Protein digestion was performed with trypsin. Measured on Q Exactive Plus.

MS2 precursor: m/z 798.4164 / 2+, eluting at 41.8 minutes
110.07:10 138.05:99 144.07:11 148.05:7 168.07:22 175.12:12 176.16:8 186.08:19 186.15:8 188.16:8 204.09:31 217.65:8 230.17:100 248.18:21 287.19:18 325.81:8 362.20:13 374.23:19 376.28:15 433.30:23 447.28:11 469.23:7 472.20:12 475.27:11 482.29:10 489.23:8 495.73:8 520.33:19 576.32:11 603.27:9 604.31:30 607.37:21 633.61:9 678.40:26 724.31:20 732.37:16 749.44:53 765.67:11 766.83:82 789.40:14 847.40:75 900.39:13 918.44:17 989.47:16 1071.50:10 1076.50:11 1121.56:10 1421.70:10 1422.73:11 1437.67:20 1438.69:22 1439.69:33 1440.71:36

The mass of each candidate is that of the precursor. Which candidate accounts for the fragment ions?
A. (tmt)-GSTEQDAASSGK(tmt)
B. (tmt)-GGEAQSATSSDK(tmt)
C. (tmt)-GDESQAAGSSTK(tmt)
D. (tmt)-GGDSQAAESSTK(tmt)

Best fit: A

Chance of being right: 99%
Ion assignments: 376.28 = y1 +K(tmt); 433.30 = y2 +G; 520.33 = y3 +S; 607.37 = y4 +S; 678.40 = y5 +A; 749.44 = y6 +A; 1121.56 = y9 +EQD; 287.19 = b1 +(tmt)-G; 374.23 = b2 +S; 475.27 = b3 +T; 604.31 = b4 +E; 732.37 = b5 +Q; 847.40 = b6 +D; 918.44 = b7 +A; 989.47 = b8 +A; 1076.50 = b9 +S; 447.28 = a3; 576.32 = a4; 789.40 = precursor-H2O++; 230.17 = intact tag